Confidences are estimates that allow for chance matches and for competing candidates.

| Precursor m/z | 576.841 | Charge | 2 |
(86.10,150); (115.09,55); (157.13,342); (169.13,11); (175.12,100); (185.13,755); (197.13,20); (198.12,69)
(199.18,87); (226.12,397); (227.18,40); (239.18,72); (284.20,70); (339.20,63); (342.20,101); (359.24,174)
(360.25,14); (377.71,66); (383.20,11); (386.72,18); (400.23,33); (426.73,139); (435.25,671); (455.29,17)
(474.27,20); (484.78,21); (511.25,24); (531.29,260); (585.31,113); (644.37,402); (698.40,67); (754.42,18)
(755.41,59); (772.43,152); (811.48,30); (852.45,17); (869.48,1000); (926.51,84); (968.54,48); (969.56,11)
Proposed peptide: ALVPQIGDALR
Assignment confidence: almost certain
Competing matches: none
Elemental formula: C51H89N15O15
Share of listed intensity explained: 87%
Cleavages seen: 8 of 10
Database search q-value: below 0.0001
From protein: ABC-type Fe3+-siderophores transport system (FRAAL4168, Q0RI61)
Protein positions: 268-278
Measured neutral mass: 1151.667 Da
Fragment ions: 86.10 L/I immonium | 157.13 a2 | 169.13 int(VP-CO) | 175.12 y1 | 185.13 b2 | 197.13 int(VP) | 198.12 int(PQ-CO) | 226.12 int(PQ) | 284.20 b3 | 339.20 int(PQI) | 359.24 y3 | 377.71 y7-H2O++ | 386.72 y7++ | 426.73 y8-NH3++ | 435.25 y8++ | 474.27 y4 | 484.78 y9++ | 511.25 int(PQIGD) | 531.29 y5 | 644.37 y6 | 754.42 y7-H2O | 755.41 y7-NH3 | 772.43 y7 | 852.45 y8-NH3 | 869.48 y8 | 968.54 y9

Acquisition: Biological source: Frankia alni ACN14a. Sample details: strain: ACN14a. Enzyme used for proteolysis: trypsin. The experiment used Q Exactive as its mass spectrometer.